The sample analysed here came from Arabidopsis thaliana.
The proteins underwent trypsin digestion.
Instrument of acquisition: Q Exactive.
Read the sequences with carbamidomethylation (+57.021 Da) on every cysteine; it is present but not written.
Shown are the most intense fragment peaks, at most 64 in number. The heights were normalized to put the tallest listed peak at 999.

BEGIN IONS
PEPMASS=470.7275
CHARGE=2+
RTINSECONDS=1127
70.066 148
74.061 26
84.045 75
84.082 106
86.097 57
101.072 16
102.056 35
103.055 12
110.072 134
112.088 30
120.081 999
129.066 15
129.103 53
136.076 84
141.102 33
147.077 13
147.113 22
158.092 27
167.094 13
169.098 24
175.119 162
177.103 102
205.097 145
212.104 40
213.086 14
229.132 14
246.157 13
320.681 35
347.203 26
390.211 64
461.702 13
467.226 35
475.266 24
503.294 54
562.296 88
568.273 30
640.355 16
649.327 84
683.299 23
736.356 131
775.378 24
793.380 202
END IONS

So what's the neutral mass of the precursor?
939.440 Da, from (m/z − 1.00728) × 2.

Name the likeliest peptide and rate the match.
FGSSSQTAR
Confidence: 0.99

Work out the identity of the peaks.
imm. F 120.081; y8 793.380; y1 175.119; b2 205.097; y7 736.356; a2 177.103; y5 562.296; y6 649.327; imm. Q-NH3 84.045; imm. R-NH3 112.088; y1-NH3 158.092; y3 347.203; imm. T 74.061; y8-H2O 775.378; y4 475.266; imm. Q 101.072; y2-NH3 229.132; y2 246.157